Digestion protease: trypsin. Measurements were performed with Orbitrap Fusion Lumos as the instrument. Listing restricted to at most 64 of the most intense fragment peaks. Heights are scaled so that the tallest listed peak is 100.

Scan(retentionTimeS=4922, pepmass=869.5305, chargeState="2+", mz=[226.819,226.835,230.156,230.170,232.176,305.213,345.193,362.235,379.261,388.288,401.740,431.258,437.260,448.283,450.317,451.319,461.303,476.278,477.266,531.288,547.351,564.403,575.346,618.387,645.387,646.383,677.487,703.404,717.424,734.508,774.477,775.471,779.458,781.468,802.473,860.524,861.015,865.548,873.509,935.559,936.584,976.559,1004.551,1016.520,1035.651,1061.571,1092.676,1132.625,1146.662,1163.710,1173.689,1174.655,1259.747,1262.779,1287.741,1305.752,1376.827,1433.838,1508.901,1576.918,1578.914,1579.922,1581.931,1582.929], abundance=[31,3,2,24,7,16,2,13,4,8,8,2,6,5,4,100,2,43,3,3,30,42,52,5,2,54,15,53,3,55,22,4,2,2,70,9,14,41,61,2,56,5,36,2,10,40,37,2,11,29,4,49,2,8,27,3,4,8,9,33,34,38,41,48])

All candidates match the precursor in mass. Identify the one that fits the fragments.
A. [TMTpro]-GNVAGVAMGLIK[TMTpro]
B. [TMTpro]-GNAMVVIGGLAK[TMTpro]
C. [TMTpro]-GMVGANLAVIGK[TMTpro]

[TMTpro]-GNVAGVAMGLIK[TMTpro], choice A. The b and y ions that match come to 22 for A, 6 for B and 4 for C.

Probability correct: 99%
What each peak is: 305.213 cleaved tag | 362.235 b1+ | 448.283 a2+ | 451.319 y1+ | 476.278 b2+ | 547.351 a3+ | 564.403 y2+ | 575.346 b3+ | 618.387 a4+ | 646.383 b4+ | 677.487 y3+ | 703.404 b5+ | 734.508 y4+ | 774.477 a6+ | 802.473 b6+ | 860.524 precursor-H2O++ | 861.015 precursor-NH3++ | 865.548 y5+ | 873.509 b7+ | 936.584 y6+ | 976.559 a8+ | 1004.551 b8+ | 1035.651 y7+ | 1061.571 b9+ | 1092.676 y8+ | 1146.662 a10+ | 1163.710 y9+ | 1174.655 b10+ | 1259.747 a11+ | 1262.779 y10+ | 1287.741 b11+ | 1376.827 y11+